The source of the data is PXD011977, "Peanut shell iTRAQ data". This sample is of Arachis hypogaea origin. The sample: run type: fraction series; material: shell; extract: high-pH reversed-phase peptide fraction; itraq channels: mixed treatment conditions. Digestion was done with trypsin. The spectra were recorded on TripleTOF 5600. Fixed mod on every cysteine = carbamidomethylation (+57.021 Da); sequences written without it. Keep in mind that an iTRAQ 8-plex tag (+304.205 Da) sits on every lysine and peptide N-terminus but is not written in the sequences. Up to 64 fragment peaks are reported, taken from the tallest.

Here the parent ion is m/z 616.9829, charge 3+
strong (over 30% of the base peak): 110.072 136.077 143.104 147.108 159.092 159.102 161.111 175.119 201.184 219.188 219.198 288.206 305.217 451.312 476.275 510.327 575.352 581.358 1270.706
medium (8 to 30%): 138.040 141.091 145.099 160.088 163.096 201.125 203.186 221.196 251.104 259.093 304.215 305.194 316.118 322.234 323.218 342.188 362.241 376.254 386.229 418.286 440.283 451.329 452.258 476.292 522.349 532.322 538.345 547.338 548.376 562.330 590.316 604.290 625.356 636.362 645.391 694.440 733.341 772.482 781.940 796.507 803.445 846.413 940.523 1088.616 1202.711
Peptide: GNVIDAEIEMNPSR [high]
Modified residues: only the fixed ones | Mass error: -4.6 ppm | Matched intensity: 11% | Neutral mass: 1847.927 Da | Order taken from the database: G1-N2, I4-D5, A6-E7, M10-S13
Annotation:
* 175.12 = y1+
* 476.28 = b2+
* 575.35 = b3+
* 604.29 = y5+
* 733.34 = y6+
* 803.45 = b5+
* 846.41 = y7+